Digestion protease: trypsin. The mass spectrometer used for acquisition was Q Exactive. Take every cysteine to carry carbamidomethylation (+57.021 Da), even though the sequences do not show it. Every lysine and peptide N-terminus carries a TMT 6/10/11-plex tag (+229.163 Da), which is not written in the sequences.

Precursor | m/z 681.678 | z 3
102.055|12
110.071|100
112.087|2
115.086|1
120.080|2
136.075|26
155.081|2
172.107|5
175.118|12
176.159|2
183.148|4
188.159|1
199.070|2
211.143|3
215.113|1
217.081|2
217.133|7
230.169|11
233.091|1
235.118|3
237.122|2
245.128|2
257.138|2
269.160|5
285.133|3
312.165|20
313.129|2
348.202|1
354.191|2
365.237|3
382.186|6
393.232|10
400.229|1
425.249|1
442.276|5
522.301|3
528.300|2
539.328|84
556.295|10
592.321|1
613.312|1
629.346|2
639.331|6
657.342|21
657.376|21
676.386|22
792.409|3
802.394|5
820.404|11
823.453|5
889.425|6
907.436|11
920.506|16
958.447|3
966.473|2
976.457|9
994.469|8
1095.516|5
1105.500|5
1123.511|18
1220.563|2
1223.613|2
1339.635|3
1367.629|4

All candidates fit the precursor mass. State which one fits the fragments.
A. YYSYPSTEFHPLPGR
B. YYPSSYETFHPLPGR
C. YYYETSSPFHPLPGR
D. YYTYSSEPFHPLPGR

Final answer: D, YYTYSSEPFHPLPGR. The counts of b and y ions that match are 9 for A, 9 for B, 11 for C and 16 for D.

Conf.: confident
Matched peaks: 175.12 -> y1, 442.28 -> y4, 539.33 -> y5, 676.39 -> y6, 823.45 -> y7, 920.51 -> y8, 1223.61 -> y11, 393.23 -> b1, 556.30 -> b2, 657.34 -> b3, 820.40 -> b4, 907.44 -> b5, 994.47 -> b6, 1123.51 -> b7, 1220.56 -> b8, 1367.63 -> b9, 215.11 -> y2-NH3, 312.17 -> y3-NH3, 425.25 -> y4-NH3, 522.30 -> y5-NH3, 639.33 -> b3-H2O, 802.39 -> b4-H2O, 889.43 -> b5-H2O, 976.46 -> b6-H2O, 1105.50 -> b7-H2O, 365.24 -> a1, 528.30 -> a2, 629.35 -> a3, 792.41 -> a4, 966.47 -> a6, 1095.52 -> a7, 1339.64 -> a9, 155.08 -> internal PG, 183.15 -> internal PL-CO, 199.07 -> internal SE-H2O, 211.14 -> internal PL, 217.08 -> internal SE, 217.13 -> internal PF-CO, 235.12 -> internal HP, 245.13 -> internal PF, 257.14 -> internal FH-CO, 285.13 -> internal FH, 348.20 -> internal HPL, 382.19 -> internal PFH, 592.32 -> internal PFHPL, 102.06 -> imm. E, 110.07 -> imm. H, 112.09 -> imm. R-NH3, 120.08 -> imm. F, 136.08 -> imm. Y, 230.17 -> cleaved tag